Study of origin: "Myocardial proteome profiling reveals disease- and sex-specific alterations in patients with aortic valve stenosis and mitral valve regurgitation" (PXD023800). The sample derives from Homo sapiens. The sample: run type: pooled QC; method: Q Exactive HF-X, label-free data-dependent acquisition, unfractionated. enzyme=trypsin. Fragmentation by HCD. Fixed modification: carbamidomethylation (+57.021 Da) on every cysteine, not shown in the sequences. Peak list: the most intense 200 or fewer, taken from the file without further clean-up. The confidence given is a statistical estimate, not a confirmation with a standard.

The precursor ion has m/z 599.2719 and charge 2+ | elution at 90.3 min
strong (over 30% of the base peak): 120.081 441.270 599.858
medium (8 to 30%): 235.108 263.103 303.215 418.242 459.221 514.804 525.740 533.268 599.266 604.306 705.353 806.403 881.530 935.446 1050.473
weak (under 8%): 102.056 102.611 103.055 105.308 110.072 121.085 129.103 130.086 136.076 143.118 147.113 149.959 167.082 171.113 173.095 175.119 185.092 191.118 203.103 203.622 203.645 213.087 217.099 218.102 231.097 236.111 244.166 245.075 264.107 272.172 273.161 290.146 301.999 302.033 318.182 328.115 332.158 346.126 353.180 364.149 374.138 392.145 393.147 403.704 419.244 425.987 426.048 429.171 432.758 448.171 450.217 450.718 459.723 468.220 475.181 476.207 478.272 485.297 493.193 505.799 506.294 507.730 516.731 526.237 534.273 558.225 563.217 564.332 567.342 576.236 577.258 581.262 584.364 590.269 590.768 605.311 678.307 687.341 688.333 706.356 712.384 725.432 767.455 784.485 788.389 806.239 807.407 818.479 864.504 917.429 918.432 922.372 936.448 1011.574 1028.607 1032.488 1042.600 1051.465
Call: FDETTADDRK (very strong, 99%)
Modified residues: none
Monoisotopic mass: 1196.5309 Da
Precursor mass error: -1.4 ppm
Matched intensity: 51%
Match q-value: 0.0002
Protein match: Fatty acid-binding protein, heart (FABP3, P05413)
Residues: 71-80
Neutral mass: 1196.529 Da
Specificity: one end was not made by the enzyme
Fragment annotation: 102.056 [imm(E)] | 120.081 [imm(F)] | 121.085 [imm(F) iso1] | 129.103 [y1-H2O+] | 130.086 [y1-NH3+] | 147.113 [y1+] | 185.092 [TT-H2O internal] | 203.103 [TT internal] | 213.087 [ET-H2O internal] | 231.097 [ET internal] | 235.108 [a2+] | 236.111 [a2+ iso1] | 245.075 [DE internal] | 263.103 [b2+] | 264.107 [b2+ iso1] | 303.215 [y2+] | 328.115 [DET-H2O internal] | 346.126 [DET internal] | 353.180 [y6++] | 364.149 [a3+] | 374.138 [b3-H2O+] | 392.145 [b3+] | 393.147 [b3+ iso1] | 403.704 [y7++] | 418.242 [y3+] | 419.244 [y3+ iso1] | 459.221 [y8-H2O++] | 459.723 [y8-H2O++ iso1] | 475.181 [b4-H2O+] | 493.193 [b4+] | 516.731 [y9-H2O++] | 525.740 [y9++] | 526.237 [y9++ iso1] | 533.268 [y4+] | 534.273 [y4+ iso1] | 576.236 [b5-H2O+] | 590.269 [precursor-H2O++] | 590.768 [precursor-H2O++ iso1] | 604.306 [y5+] | 605.311 [y5+ iso1] | 687.341 [y6-H2O+] | 688.333 [y6-NH3+] | 705.353 [y6+] | 706.356 [y6+ iso1] | 788.389 [y7-H2O+] | 806.403 [y7+] | 807.407 [y7+ iso1] | 917.429 [y8-H2O+] | 918.432 [y8-H2O+ iso1] | 935.446 [y8+] | 936.448 [y8+ iso1] | 1050.473 [y9+]